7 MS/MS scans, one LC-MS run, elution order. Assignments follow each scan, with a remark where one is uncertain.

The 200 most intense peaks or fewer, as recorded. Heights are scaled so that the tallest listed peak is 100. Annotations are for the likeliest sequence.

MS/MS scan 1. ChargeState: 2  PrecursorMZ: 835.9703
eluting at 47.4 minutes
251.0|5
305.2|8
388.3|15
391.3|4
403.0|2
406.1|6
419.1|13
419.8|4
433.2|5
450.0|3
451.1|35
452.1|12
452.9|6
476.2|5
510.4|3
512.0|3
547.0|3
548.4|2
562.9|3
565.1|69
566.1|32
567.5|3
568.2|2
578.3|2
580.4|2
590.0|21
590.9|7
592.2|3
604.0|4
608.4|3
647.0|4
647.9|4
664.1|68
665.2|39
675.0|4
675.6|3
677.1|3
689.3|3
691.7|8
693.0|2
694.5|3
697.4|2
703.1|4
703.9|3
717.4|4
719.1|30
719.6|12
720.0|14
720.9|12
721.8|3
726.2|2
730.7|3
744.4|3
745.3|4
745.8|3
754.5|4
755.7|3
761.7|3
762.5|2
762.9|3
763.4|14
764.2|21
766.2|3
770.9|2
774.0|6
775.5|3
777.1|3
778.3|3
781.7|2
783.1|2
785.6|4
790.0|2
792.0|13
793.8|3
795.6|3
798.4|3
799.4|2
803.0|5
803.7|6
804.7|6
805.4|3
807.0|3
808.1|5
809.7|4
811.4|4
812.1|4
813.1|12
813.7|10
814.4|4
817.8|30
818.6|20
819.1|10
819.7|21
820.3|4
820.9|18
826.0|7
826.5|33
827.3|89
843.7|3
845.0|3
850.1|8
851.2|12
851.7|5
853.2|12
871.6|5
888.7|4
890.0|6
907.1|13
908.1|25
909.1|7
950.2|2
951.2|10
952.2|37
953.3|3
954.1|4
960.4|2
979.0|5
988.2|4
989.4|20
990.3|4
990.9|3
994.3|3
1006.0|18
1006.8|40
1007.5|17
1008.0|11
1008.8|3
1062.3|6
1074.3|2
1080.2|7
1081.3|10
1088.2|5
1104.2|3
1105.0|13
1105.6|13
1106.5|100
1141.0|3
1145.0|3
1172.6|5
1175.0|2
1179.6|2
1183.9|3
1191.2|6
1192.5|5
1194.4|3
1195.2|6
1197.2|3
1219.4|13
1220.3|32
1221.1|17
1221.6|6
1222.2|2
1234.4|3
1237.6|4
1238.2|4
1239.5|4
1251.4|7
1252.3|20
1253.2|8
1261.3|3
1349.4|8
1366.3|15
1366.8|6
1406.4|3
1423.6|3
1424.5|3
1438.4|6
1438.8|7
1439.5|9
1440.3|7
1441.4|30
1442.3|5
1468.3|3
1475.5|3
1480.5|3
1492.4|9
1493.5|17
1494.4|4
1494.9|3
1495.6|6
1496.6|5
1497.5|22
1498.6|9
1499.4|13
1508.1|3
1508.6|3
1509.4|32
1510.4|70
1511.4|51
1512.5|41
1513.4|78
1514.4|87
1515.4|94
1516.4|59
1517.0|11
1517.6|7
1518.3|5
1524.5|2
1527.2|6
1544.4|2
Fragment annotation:
- 451.1: y1
- 565.1: y2
- 664.1: y3
- 763.4: y4
- 850.1: y5
- 951.2: y6
- 1194.4: y8
- 1251.4: y9
- 419.1: b1
- 590.0: b3
- 719.1: b4
- 907.1: b6
- 1105.6: b8
- 1219.4: b9
- 989.4: b7-17
- 826.5: precursor-18^2+
- 827.3: precursor-17^2+
- 452.1: y1 13C
- 566.1: y2 13C
- 590.9: b3 13C
- 990.3: b7-17 13C
Peptide call: [+304.2071]-NGNETSVVNK[+304.2071] selected as M+1
Match confidence: 90%
Runners-up: [+304.2071]-NGN[+0.9840]ETSVVNK[+304.2071] (confidence 10%)
The 1 Da shift has two readings: isotope or deamidation.
Elemental formula: C58[13C]14H122N16[15N]4O24; Matched intensity: 22%; Neutral mass: 1669.926 Da (M+1 peak)

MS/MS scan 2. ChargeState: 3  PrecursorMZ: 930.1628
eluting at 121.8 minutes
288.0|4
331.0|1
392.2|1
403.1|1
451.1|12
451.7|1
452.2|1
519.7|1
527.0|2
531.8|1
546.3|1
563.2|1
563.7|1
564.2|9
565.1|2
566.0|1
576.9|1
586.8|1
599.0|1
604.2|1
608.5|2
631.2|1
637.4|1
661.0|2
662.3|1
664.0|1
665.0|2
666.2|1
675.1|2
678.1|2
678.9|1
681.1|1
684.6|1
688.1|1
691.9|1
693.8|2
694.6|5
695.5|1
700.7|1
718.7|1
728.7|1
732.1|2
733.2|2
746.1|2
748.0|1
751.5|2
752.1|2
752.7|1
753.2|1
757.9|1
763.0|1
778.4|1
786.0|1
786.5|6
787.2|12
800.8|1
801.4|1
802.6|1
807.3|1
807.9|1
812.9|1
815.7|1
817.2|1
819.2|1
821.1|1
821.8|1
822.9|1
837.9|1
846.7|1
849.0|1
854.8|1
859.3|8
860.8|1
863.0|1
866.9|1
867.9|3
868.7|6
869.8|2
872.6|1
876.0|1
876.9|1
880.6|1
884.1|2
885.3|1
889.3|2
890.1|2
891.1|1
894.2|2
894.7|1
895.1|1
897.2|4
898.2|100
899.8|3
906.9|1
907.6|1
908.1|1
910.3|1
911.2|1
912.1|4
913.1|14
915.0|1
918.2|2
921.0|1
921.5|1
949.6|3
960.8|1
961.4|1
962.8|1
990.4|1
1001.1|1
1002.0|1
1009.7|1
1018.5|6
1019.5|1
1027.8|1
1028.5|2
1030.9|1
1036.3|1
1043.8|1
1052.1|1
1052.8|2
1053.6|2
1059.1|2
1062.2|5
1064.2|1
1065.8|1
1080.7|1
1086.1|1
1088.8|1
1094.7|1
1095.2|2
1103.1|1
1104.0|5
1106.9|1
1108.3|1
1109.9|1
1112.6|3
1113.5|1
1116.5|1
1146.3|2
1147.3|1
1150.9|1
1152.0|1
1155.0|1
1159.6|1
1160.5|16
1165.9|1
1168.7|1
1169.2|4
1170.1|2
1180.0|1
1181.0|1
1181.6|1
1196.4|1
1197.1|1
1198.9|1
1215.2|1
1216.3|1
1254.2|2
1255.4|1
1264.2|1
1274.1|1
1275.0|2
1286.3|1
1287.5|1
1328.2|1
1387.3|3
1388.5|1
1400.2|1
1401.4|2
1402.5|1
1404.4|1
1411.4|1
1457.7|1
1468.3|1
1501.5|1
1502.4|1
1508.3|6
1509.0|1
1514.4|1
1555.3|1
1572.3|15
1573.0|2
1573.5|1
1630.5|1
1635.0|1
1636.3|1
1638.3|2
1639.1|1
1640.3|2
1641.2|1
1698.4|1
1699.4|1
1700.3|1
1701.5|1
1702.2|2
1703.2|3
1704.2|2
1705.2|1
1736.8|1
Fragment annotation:
- 451.1: y1
- 564.2: y2
- 949.6: y14^2+
- 1146.3: b8
- 787.2: b12^2+
- 1062.2: b17^2+
- 1112.6: b18^2+
- 1169.2: b19^2+
- 859.3: b13-18^2+
- 1160.5: b19-18^2+ or b19-17^2+
- 565.1: y2 13C
- 1147.3: b8 13C
Peptide call: [+304.2071]-DQLASAQQQLNAYQGDSTLK[+304.2071] selected as M+1
Match confidence: 90%
Runners-up: none
Elemental formula: C107[13C]14H197N29[15N]4O41; Matched intensity: 17%; Organism: Bacillus phage; Neutral mass: 2787.467 Da (M+1 peak)

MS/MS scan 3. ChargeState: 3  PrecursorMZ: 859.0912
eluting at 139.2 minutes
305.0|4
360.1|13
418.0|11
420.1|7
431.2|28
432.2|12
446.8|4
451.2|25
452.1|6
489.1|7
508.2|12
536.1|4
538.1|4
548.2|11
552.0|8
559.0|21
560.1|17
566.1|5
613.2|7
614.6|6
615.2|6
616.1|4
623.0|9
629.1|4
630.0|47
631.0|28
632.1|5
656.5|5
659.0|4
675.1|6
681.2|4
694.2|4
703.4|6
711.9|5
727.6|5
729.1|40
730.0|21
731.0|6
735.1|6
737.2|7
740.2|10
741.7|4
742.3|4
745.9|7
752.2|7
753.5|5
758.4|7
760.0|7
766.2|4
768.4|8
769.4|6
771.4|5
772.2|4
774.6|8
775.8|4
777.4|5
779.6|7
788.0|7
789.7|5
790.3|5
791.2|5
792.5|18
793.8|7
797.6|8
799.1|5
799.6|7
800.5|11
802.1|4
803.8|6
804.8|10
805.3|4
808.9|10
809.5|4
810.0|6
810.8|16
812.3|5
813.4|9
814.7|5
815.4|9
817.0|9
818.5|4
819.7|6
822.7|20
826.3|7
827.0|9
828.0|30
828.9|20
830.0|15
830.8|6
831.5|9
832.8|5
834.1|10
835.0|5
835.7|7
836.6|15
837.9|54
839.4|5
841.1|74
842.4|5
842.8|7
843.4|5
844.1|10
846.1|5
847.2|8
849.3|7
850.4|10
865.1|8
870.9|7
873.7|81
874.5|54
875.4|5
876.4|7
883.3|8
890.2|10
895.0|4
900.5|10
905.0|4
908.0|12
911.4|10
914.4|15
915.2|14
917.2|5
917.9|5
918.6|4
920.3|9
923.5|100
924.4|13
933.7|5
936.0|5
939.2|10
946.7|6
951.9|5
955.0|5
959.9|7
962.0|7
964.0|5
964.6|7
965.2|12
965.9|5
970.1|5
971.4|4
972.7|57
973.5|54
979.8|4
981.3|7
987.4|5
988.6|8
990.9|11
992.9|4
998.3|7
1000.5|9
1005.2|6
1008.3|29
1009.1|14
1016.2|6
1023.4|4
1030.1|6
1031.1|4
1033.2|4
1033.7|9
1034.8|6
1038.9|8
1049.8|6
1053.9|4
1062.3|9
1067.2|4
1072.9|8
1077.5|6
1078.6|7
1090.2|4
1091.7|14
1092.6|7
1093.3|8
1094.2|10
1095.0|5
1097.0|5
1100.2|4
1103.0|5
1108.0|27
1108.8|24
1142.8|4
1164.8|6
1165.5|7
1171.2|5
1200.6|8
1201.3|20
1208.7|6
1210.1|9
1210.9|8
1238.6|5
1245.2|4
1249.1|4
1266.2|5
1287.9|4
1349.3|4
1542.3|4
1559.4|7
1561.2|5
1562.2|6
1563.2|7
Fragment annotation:
- 360.1: y3
- 431.2: y4
- 559.0: y5
- 630.0: y6
- 729.1: y7
- 828.0: y8
- 418.0: b1
- 981.3: b6
- 792.5: b11^2+
- 873.7: b12^2+
- 923.5: b13^2+
- 972.7: b14^2+
- 1008.3: b15^2+
- 1108.0: b17^2+
- 730.0: y7 13C
- 828.9: y8 13C
Peptide call: [+304.2071]-IDYLTADEEDNYVVAQANAR selected as M+1
Match confidence: 90%
Runners-up: none
Elemental formula: C105[13C]7H173N27[15N]2O40; Matched intensity: 26%; Neutral mass: 2574.252 Da (M+1 peak)

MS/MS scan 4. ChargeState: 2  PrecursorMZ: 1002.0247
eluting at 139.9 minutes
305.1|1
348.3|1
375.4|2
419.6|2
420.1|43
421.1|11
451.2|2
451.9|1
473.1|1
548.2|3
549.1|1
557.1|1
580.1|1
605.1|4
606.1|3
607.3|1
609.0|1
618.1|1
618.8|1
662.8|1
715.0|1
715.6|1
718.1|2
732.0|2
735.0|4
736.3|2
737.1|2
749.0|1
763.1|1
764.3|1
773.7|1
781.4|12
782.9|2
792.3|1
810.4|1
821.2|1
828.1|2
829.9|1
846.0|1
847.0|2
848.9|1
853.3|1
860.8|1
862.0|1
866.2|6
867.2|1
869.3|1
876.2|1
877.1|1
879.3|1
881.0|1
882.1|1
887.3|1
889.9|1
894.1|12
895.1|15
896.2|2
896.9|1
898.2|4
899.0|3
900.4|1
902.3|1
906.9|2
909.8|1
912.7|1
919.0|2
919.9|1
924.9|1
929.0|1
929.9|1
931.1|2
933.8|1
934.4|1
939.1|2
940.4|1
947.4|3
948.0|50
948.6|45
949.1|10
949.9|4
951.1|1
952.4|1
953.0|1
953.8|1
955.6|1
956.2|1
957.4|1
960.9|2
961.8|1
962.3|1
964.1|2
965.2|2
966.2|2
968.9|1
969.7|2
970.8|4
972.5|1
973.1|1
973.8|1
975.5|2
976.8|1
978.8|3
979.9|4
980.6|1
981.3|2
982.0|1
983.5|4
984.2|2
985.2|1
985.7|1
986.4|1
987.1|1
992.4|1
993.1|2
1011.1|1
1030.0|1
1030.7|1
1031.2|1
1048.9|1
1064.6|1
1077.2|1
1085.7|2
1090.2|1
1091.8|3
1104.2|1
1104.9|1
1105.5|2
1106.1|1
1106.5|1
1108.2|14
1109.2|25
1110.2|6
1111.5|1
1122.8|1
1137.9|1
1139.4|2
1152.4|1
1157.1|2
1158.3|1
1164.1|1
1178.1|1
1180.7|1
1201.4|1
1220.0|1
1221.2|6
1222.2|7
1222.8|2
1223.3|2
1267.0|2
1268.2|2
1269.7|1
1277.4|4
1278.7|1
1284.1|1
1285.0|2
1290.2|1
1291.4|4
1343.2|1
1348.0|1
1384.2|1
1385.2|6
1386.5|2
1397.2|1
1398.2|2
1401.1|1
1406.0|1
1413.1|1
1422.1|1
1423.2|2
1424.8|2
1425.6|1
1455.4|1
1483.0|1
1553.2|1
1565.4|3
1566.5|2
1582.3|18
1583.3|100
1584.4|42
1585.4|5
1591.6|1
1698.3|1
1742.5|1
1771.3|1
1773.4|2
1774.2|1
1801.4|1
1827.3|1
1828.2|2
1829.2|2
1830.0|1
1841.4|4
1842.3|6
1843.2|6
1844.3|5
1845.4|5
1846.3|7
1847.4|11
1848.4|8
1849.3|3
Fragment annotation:
- 735.0: y7
- 898.2: y8
- 1108.2: y10
- 1221.2: y11
- 420.1: b1
- 781.4: b4
- 894.1: b5
- 1565.4: y14-17
- 866.2: a5
- 421.1: b1 13C
- 899.0: y8 13C
- 1566.5: y14-17 13C
Peptide call: [+304.2071]-DPTYLPIYGSSELSR selected as M+1
Match confidence: 25%
Runners-up: none of these (confidence 75%)
Neutral mass: 2002.035 Da (M+1 peak)

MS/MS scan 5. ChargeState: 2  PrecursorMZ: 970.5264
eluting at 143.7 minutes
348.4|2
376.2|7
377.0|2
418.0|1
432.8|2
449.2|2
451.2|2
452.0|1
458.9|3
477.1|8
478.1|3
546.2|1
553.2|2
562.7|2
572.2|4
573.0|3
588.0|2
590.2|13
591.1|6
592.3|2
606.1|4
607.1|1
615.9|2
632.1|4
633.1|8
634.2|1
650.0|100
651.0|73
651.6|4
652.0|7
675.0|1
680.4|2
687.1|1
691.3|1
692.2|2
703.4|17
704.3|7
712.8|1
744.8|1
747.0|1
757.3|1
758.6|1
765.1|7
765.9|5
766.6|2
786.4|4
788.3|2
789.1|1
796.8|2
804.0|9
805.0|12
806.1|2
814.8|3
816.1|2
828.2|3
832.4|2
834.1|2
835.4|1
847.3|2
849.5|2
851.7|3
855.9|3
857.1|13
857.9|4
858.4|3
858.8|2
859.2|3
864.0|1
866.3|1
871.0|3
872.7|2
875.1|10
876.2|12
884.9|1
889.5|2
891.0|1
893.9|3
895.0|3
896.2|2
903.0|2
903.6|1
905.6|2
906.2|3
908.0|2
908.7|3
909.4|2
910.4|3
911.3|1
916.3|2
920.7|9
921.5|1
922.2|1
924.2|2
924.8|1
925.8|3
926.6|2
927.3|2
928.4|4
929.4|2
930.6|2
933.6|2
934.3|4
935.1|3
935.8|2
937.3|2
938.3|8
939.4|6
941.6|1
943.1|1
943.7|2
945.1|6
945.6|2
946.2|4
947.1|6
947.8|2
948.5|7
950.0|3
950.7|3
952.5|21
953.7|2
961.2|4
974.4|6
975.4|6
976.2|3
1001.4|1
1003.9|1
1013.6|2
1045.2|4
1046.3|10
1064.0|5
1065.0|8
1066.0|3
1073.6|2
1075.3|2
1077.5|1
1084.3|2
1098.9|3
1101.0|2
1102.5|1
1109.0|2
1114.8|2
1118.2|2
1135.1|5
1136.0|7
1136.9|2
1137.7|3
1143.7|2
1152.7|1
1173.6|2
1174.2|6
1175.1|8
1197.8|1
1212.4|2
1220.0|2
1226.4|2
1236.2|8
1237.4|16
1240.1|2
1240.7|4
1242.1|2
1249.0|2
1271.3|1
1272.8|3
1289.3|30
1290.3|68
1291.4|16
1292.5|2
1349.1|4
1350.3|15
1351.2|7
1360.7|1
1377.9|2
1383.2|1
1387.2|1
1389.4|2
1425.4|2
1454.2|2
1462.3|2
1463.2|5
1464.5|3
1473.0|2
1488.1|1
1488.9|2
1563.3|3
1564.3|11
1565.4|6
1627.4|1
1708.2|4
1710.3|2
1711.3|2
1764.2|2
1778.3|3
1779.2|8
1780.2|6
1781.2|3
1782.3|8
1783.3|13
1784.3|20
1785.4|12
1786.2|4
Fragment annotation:
- 650.0: y6
- 765.1: y7
- 376.2: b1
- 477.1: b2
- 590.2: b3
- 703.4: b4
- 804.0: b5
- 875.1: b6
- 974.4: b7
- 1289.3: b10
- 632.1: y6-18
- 876.2: y8-18
- 1046.3: y10-18
- 572.2: b3-18
- 786.4: b5-18
- 847.3: a6
- 478.1: b2 13C
- 591.1: b3 13C
- 704.3: b4 13C
Peptide call: [+304.2071]-ATILTAVAEDPTGYGR selected as M+1
Match confidence: 99%
Runners-up: none
Elemental formula: C79[13C]7H140N20[15N]2O28; Matched intensity: 26%; Neutral mass: 1939.038 Da (M+1 peak)

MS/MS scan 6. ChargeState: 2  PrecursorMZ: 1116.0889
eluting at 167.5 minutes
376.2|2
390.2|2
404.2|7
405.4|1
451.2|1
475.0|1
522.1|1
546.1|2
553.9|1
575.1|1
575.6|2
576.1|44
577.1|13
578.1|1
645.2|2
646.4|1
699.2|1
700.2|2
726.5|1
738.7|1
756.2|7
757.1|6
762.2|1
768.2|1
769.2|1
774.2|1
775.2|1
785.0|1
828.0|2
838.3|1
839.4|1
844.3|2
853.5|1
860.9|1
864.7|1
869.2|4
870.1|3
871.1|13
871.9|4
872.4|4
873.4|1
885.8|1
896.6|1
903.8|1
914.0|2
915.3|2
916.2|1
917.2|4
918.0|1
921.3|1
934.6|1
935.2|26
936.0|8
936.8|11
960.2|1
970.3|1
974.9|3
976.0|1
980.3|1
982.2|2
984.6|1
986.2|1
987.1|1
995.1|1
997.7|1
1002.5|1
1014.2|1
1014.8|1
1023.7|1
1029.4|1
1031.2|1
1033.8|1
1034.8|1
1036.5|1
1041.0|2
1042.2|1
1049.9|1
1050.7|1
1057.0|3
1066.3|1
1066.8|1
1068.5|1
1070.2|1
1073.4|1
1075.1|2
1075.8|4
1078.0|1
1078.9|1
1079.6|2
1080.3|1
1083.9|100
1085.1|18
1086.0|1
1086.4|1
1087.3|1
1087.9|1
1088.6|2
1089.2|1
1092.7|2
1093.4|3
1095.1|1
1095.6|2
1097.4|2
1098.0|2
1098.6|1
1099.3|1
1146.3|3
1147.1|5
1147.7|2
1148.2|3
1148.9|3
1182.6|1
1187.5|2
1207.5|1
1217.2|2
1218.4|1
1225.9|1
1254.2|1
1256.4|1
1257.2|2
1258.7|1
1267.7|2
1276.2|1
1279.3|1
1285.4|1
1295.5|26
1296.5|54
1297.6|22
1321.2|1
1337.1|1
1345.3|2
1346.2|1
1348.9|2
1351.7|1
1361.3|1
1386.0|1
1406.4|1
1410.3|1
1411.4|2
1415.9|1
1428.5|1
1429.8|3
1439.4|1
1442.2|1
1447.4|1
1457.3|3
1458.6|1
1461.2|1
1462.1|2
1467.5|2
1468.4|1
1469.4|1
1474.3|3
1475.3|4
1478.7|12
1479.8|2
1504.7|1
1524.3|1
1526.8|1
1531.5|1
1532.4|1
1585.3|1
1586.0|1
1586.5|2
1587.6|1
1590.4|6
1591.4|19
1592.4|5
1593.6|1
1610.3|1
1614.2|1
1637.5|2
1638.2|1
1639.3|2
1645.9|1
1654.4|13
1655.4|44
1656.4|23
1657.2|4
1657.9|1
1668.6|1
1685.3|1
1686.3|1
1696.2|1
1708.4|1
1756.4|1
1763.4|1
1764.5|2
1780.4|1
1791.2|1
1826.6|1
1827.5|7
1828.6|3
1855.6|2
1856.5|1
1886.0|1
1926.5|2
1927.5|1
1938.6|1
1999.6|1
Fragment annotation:
- 756.2: y7
- 869.2: y8
- 1295.5: y12
- 1654.4: y15
- 914.0: y17^2+
- 404.2: b1
- 576.1: b3
- 935.2: b6
- 1147.1: b8
- 917.2: b6-18
- 645.2: a4
- 405.4: b1 13C
- 577.1: b3 13C
- 918.0: b6-18 13C
- 936.0: b6 13C
Peptide call: [+304.2071]-VGDPM[+15.9949]DPDTIIGPLINSR selected as M+1
Match confidence: 35%
Runners-up: none of these (confidence 65%)
Neutral mass: 2230.163 Da (M+1 peak)

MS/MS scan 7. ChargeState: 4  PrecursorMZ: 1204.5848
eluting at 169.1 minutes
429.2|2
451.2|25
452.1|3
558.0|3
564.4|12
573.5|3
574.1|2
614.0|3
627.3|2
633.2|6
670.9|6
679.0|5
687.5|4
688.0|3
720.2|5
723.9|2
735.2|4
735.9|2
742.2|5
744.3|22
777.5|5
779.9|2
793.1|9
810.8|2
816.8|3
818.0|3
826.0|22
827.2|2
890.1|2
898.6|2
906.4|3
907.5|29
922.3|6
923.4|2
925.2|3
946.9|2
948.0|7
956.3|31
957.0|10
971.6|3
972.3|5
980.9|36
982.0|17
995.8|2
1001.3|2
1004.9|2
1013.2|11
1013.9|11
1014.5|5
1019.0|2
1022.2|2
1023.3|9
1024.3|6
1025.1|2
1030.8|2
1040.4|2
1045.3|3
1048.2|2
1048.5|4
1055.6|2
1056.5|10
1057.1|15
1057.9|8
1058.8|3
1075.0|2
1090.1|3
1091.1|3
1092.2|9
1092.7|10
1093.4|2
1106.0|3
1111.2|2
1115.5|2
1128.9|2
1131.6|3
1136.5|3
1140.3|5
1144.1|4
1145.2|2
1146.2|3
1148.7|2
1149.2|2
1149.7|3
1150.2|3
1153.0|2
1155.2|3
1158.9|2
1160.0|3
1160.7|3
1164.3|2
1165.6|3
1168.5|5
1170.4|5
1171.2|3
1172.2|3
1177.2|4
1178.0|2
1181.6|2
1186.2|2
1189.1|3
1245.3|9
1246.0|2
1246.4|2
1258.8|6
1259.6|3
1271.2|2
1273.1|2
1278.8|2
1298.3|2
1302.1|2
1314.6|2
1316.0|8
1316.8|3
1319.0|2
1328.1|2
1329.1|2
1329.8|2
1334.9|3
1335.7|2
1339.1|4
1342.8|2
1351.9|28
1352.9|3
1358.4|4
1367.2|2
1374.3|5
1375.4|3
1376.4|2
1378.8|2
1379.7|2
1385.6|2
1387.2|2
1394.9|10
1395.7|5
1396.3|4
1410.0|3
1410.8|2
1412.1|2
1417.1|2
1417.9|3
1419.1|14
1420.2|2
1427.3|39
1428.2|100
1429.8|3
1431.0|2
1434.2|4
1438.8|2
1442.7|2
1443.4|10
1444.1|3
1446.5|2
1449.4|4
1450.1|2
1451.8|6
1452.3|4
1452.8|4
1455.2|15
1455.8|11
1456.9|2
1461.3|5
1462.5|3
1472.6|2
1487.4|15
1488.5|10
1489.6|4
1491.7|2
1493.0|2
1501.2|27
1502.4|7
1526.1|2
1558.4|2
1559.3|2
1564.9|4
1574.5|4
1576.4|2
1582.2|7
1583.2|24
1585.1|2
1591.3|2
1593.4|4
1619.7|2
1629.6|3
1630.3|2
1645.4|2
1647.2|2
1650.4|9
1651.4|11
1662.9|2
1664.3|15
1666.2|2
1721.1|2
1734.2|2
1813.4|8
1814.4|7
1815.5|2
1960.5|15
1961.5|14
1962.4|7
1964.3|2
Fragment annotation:
- 451.2: y1
- 564.4: y2
- 793.1: y4
- 922.3: y5
- 1023.3: y6
- 956.3: y15^2+
- 1013.9: y16^2+
- 1057.1: y17^2+
- 1092.7: y18^2+
- 1428.2: y24^2+
- 1501.2: y25^2+
- 1583.2: y26^2+
- 633.2: b3
- 720.2: b4
- 826.0: b13^2+
- 907.5: b14^2+
- 980.9: b15^2+
- 1316.0: b21^2+
- 1351.9: b22^2+
- 1394.9: b23^2+
- 1443.4: b24-18^2+
- 744.3: y10^2+ or b12^2+
- 1419.1: y24-17^2+ or y24-18^2+
- 1487.4: y10 or b12
- 1664.3: y27^2+ or b29^2+
- 452.1: y1 13C
- 923.4: y5 13C
- 1024.3: y6 13C
Peptide call: [+304.2071]-QSISGPGNTVELYYM[+15.9949]PSDEELASNPNAAAESTFTENDIK[+304.2071] selected as M+1
Match confidence: 85%
Runners-up: [+304.2071]-QSISGPGNTVELYYM[+15.9949]PSDEELASNPN[+0.9840]AAAESTFTENDIK[+304.2071] (confidence 10%)
The 1 Da shift has two readings: isotope or deamidation.
Elemental formula: C195[13C]14H323N47[15N]4O76S; Matched intensity: 44%; Neutral mass: 4814.310 Da (M+1 peak)

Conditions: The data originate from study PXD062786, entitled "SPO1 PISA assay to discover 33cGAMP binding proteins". In terms of species, the sample is from Bacillus phage SPO1. Infected lysate plus ligand (200 µM) heated 48–58 °C; soluble fraction reduced, alkylated, precipitated, trypsin/LysC digested, TMTpro 16-plex labelled, pooled, high-pH fractionated (6); Orbitrap Eclipse with FAIMS, 180-min nanoLC, SPS-MS3 quantification. Experimental condition: material: phage-infected cell lysate; extract: soluble protein after heat treatment (PISA); multiplexed conditions: buffer control, 3′3′-cGAMP 200 µM, 3′3′-cGG 200 µM; heat gradient 48–58 °C. Cleavage enzyme: trypsin. Mass spectrometer: Orbitrap Eclipse. Fragmentation method: CID. MS2 resolution: low (0.5 m/z tolerance).